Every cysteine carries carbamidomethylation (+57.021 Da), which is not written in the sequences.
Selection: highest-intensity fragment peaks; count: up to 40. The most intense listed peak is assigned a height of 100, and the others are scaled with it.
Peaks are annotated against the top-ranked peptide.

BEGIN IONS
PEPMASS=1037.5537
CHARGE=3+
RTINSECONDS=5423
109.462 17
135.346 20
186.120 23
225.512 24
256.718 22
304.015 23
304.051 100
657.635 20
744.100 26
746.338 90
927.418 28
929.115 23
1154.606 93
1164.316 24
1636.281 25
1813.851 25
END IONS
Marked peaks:
| m/z | ion |
|---|---|
| 746.338 | y7 |
| 1154.606 | y11 |
First choice: IVGIDLGTTNSVIAVVESGEPVVIPNSEGSR as its M+2 isotope
Match confidence: tentative, 60%

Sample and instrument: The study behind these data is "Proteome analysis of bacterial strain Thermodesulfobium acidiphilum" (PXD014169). The material is from Thermodesulfobium acidiphilum. Sample details: run type: fraction series; strain: 3127-1; material: cells; extract: tryptic peptides, SCX fractionated. The protease used was trypsin. Mass spectrometer: Q Exactive. Fragmentation method: HCD.